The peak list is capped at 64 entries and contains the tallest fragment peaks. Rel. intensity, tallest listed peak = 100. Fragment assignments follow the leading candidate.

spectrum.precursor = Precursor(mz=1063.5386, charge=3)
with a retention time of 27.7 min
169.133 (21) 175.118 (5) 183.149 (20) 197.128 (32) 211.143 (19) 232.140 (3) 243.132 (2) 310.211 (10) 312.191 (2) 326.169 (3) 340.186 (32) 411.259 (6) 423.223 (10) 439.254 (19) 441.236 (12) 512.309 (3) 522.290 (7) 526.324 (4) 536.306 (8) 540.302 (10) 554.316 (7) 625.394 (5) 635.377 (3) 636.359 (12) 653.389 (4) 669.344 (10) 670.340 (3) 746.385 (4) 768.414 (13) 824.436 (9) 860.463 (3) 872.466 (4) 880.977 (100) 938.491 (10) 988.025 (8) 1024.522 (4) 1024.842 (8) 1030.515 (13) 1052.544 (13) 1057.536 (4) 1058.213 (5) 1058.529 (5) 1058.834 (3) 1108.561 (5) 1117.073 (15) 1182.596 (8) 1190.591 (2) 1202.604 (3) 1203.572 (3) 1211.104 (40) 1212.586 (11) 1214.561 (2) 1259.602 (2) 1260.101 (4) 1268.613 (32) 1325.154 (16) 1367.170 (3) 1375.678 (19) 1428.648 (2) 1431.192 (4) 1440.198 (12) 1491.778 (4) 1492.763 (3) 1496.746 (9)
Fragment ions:
  880.977 y16^2+
  1211.104 y22^2+
  197.128 b2
  340.186 internal-PLE
  1268.613 y23^2+
  169.133 a2
  183.149 internal-PL-28
  211.143 internal-PL
  439.254 b4
  1375.678 y25^2+
  1325.154 y24^2+
  1117.073 y20^2+
  768.414 b7
  1030.515 y28^3+
  1052.544 y19^2+
  1440.198 y26^2+
  441.236 internal-PLET
  636.359 y5
  938.491 y17^2+
  540.302 b5
  310.211 b3
  669.344 y12^2+
  824.436 y15^2+
  1496.746 y27^2+
  988.025 y18^2+
  1182.596 y21^2+
  554.316 internal-PLETL
  522.290 b5-18
  411.259 a4
  625.394 a6
  1108.561 y20-17^2+
  175.118 y1
  653.389 b6
  872.466 y16-17^2+
  1260.101 y23-17^2+
  1431.192 y26-18^2+
  746.385 y14^2+
  1057.536 precursor-18^3+
  1491.778 y14
  1367.170 y25-17^2+
  635.377 b6-18
  512.309 a5
  232.140 y2
  1428.648 b13
  1214.561 b11
  243.132 internal-LE
  1259.602 y23-18^2+
Leading candidate: VPLETLDGMEEVDIRPGTQSGQSIPK[Acetyl]HGR
Confidence: secure
Modified residues: acetylation on K26; Molecular formula: C135H222N40O47S; Precursor error: +0.2 ppm; Explained intensity: 88%; Cleavages seen: 19 of 28; From protein: Chaperone protein DnaJ 2 (dnaJ2, Q9RDD7); Protein positions: 283-311; Order taken from the database: P16-G17, T18-I24, P25-H27

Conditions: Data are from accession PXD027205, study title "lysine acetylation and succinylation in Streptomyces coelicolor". Biological source: Streptomyces coelicolor. Sample conditions: strain: M145; material: mycelium cells; medium: TSB with 50 mM glucose; time: log phase, 2 days. The digesting enzyme was trypsin. Fragment spectra were generated by HCD and measured on Q Exactive HF-X.